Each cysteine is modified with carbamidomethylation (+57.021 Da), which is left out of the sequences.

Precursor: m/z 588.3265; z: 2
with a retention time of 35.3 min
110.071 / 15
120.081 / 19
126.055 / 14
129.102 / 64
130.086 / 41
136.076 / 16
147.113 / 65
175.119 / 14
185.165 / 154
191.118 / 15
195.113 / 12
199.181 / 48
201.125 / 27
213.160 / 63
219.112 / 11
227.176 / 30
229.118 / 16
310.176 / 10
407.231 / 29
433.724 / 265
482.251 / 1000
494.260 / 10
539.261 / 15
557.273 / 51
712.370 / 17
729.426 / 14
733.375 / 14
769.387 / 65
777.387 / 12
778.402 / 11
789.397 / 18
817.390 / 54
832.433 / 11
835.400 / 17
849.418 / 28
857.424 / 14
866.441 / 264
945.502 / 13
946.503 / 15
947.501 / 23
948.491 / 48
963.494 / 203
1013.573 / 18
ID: VIPPGAFSPYK 99%
PTMs: none
Calculated monoisotopic mass: 1174.6386 Da
Error: -0.2 ppm
Explained intensity: 84%
Bond coverage: 8 of 10
Protein: Slit homolog 2 protein (SLIT2, O94813)
Residues: 314-324
Taxon: Homo sapiens
Neutral mass: 1174.638 Da
Stretches of unproven order: V1-I2, A6-F7
Assignments:
110.071 / 15 none
120.081 / 19 immonium F
126.055 / 14 none
129.102 / 64 y1-H2O
130.086 / 41 y1-NH3
136.076 / 16 immonium Y
147.113 / 65 y1
175.119 / 14 none
185.165 / 154 a2
191.118 / 15 int(AF-CO)
195.113 / 12 int(PP)
199.181 / 48 none
201.125 / 27 none
213.160 / 63 b2
219.112 / 11 int(AF)
227.176 / 30 none
229.118 / 16 none
310.176 / 10 y2
407.231 / 29 y3
433.724 / 265 y8++
482.251 / 1000 y9++
494.260 / 10 y4
539.261 / 15 none
557.273 / 51 int(PPGAFS)
712.370 / 17 y6
729.426 / 14 none
733.375 / 14 none
769.387 / 65 y7
777.387 / 12 none
778.402 / 11 none
789.397 / 18 none
817.390 / 54 none
832.433 / 11 none
835.400 / 17 none
849.418 / 28 y8-NH3
857.424 / 14 none
866.441 / 264 y8
945.502 / 13 none
946.503 / 15 none
947.501 / 23 none
948.491 / 48 none
963.494 / 203 y9
1013.573 / 18 none

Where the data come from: Sample source (organism): Homo sapiens. Conditions of this sample: material: cell lysate affinity pull-down. Proteins were cut into peptides with trypsin. Measured on Q Exactive Plus (HCD).